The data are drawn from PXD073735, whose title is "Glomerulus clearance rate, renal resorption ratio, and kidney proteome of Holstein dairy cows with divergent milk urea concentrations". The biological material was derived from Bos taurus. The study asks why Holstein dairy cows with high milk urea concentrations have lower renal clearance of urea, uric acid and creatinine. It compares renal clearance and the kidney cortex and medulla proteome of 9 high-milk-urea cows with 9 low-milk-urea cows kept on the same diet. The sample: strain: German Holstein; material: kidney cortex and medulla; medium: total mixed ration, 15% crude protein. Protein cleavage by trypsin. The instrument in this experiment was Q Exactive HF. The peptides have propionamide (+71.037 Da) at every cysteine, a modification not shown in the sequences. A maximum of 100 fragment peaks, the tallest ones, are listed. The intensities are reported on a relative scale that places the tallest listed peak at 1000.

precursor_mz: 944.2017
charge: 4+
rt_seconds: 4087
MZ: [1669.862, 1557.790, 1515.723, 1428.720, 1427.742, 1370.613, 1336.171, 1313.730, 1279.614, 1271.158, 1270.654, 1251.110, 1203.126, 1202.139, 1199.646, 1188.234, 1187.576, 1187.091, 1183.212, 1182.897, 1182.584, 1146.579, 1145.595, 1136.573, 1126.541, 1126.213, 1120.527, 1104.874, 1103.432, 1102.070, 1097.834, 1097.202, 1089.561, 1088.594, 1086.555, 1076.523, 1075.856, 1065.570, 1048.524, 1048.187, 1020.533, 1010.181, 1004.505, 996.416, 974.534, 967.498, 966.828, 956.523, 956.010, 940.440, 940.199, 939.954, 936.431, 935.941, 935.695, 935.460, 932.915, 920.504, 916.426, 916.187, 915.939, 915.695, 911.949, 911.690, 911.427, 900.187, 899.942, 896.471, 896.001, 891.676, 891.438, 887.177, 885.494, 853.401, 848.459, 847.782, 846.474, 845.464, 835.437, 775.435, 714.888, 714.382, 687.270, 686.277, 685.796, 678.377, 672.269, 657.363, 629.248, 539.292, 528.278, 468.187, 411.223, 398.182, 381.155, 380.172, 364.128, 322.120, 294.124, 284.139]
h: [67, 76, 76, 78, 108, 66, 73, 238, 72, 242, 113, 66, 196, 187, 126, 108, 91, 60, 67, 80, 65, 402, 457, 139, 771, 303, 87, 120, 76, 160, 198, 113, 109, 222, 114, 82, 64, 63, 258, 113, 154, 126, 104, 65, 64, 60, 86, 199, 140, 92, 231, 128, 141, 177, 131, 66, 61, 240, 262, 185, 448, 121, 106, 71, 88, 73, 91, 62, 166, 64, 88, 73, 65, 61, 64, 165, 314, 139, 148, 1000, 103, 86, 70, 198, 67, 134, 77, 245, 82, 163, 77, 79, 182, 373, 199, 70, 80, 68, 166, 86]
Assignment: NPWSM(+15.99)DENLMHISYEAGILENPKNQAPPGLYTK (prob. 75%); or NPWSMDENLM(+15.99)HISYEAGILENPKNQAPPGLYTK (prob. 25%)
Protein's organism: Bos taurus | Observed mass: 3772.778 Da
Peak assignments, assuming the first:
- PW internal, 284.139
- b3-H2O, 380.172
- b3-NH3, 381.155
- b3, 398.182
- y3, 411.223
- b4-NH3, 468.187
- PPGLY internal, 528.278
- PKNQA internal, 539.292
- y12++, 657.363
- y6, 678.377
- b11++, 686.277
- y13++, 714.382
- y13++ iso1, 714.888
- y7, 775.435
- y15++, 835.437
- y8, 846.474
- y32++++, 915.695
- y32++++ iso1, 915.939
- y32++++ iso2, 916.187
- y17++, 920.504
- prec-NH3++++, 939.954
- prec-NH3++++ iso1, 940.199
- y18++, 956.010
- y9-H2O, 956.523
- y26+++, 966.828
- y9, 974.534
- b17++, 996.416
- y19++, 1020.533
- y28+++, 1048.187
- y28+++ iso1, 1048.524
- y10, 1088.594
- y29+++, 1097.202
- y20++, 1102.070
- b9, 1103.432
- y30+++, 1126.213
- y30+++ iso1, 1126.541
- y21-H2O++, 1136.573
- y21++, 1145.595
- y31+++, 1188.234
- y11-NH3, 1199.646
- y22++, 1202.139
- y23++, 1270.654
- y23++ iso1, 1271.158
- y12, 1313.730
- y24++, 1336.171
- y13, 1427.742
- y15, 1669.862